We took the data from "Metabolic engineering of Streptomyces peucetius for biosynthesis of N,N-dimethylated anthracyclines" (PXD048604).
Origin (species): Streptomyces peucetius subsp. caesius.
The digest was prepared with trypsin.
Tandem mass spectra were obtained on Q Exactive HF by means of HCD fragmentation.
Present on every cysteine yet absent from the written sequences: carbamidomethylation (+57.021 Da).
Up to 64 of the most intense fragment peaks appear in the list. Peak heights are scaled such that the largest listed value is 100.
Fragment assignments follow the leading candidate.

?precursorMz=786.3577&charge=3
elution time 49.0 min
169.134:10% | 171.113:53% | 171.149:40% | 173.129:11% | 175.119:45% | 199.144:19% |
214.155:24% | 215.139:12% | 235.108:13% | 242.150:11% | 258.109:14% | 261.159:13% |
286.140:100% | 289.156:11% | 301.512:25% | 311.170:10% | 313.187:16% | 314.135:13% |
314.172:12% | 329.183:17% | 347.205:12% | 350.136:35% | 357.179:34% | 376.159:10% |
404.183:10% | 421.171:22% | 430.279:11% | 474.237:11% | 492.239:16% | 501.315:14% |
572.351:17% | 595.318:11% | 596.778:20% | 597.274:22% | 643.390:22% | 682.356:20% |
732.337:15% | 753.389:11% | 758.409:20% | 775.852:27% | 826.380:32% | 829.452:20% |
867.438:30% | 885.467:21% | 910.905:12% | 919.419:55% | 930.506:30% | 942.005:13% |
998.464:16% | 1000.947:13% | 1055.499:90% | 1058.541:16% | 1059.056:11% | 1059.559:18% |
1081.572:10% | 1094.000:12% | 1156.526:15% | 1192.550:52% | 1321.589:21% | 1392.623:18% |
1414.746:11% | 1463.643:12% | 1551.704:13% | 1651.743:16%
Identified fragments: {"171.113": "b2", "175.119": "y1", "235.108": "int AY", "286.140": "b3", "289.156": "y5-H2O++", "329.183": "a4", "347.205": "y3", "350.136": "int DAY", "357.179": "b4", "595.318": "y5", "596.778": "y11++", "597.274": "y11++ M+1", "682.356": "y6", "732.337": "y14++", "753.389": "y7", "775.852": "y15++", "826.380": "y16++", "867.438": "y8", "910.905": "y17-NH3++", "919.419": "y17++", "998.464": "y9", "1000.947": "y18++", "1055.499": "y10", "1094.000": "y20++", "1192.550": "y11", "1321.589": "y12", "1392.623": "y13", "1463.643": "y14", "1651.743": "y16"}
Likeliest peptide: AVDAYWTSAAEHGMNASTFTAR
Reliability: confident
Mods: none
Formula: C102H149N29O34S
Intensity explained: 59%
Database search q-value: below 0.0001
Species: Streptomyces peucetius
Residues the ladder does not order: A1-V2, T18-F19, T20-A21